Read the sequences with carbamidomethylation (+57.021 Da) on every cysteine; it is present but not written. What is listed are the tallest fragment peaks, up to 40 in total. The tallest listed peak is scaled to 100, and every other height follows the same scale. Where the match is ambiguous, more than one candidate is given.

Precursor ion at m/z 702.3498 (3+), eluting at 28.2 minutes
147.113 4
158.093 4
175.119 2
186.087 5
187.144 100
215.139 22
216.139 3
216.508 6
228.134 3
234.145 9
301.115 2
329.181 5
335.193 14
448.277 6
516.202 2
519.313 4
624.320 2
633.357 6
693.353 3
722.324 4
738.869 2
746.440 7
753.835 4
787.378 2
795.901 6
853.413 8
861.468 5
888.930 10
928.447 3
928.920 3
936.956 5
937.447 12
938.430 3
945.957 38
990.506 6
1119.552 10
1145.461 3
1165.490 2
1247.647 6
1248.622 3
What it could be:
1. TLNADNTQKEEDLNALTSK (confidence 0.99)
Chemical formula: C86H145N25O36 | Calculated monoisotopic mass: 2104.0284 Da | Mass error: -0.4 ppm | Backbone bonds with an ion: 15 of 18 | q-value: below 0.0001 | Observed mass: 2104.028 Da | Stretches of unproven order: T1-L2, N6-Q8
Annotated peaks: 147.113 -> y1; 234.145 -> y2; 335.193 -> y3; 448.277 -> y4; 519.313 -> y5; 633.357 -> y6; 746.440 -> y7; 861.468 -> y8; 990.506 -> y9; 1119.552 -> y10; 1247.647 -> y11; 795.901 -> y14^2; 853.413 -> y15^2; 888.930 -> y16^2; 945.957 -> y17^2; 215.139 -> b2; 329.181 -> b3; 936.956 -> y17-H2O^2; 937.447 -> y17-NH3^2; 187.144 -> a2; 158.093 -> internal NA-CO; 186.087 -> internal NA; 228.134 -> internal LN; 301.115 -> internal NAD

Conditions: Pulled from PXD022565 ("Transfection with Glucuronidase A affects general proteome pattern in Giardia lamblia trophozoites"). Organism of origin: Giardia duodenalis assemblage B. Trophozoite pellets lysed in 8 M urea, reduced, alkylated, acetone precipitated, trypsin digested; 500 ng injected in triplicate on EASY-nLC 1000 C18 60 min gradient, Q Exactive HF, top-15 data-dependent acquisition. Conditions of this sample: strain: WBC6; material: trophozoites; genotype: wild type (untransfected); medium: modified TYI-S-33. Digest: trypsin. Which instrument and fragmentation? Q Exactive HF and HCD.